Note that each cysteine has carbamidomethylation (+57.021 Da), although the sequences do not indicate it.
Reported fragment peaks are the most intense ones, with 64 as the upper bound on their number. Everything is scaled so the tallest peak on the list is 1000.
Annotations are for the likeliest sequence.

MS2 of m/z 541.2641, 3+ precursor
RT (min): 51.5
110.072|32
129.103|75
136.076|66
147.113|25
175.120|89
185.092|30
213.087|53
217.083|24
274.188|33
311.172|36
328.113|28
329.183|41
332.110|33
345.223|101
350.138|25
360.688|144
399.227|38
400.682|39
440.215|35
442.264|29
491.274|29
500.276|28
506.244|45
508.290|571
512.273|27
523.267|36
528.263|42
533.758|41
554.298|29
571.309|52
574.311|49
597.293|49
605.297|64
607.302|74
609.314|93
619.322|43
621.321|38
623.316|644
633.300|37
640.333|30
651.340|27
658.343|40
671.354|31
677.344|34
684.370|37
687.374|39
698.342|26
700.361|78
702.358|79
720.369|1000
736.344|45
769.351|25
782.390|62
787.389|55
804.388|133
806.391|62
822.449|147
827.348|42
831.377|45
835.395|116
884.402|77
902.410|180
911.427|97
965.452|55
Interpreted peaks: 175.120 y1; 274.188 y2; 345.223 y3; 508.290 y4; 623.316 y5; 720.369 y6; 360.688 y6^2+; 835.395 y7; 329.183 b3; 442.264 b4; 571.309 b5; 658.343 b6; 787.389 b7; 902.410 b8; 702.358 y6-H2O; 311.172 b3-H2O; 640.333 b6-H2O; 884.402 b8-H2O; 185.092 int DP-CO; 213.087 int DP; 217.083 int ES; 328.113 int DPD; 332.110 int SED; 350.138 int DYA; 500.276 int KELE; 136.076 Y immonium
Putative peptide: AKELESEDPDYAVR
Probability: 99%
Error: +4.5 ppm
Intensity explained: 65%
Cleavages seen: 11 of 13
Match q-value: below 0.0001
Neutral mass: 1620.770 Da
Order not shown by the fragments: A1-E3

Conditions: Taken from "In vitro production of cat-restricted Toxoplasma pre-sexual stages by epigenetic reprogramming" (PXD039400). Species listed for the study: Homo sapiens and Toxoplasma gondii RH. Conditions of this sample: strain: RH AP2XII-1 mAID / AP2XI-2 mAID; material: infected human foreskin fibroblast cells; genotype: AP2XII-1 and AP2XI-2 conditional double knockdown (auxin-inducible degron); treatment: indole-3-acetic acid (AP2 depletion); time: 48 h; medium: DMEM with 10% fetal bovine serum. The digesting enzyme was trypsin. For these measurements the instrument was Q Exactive HF.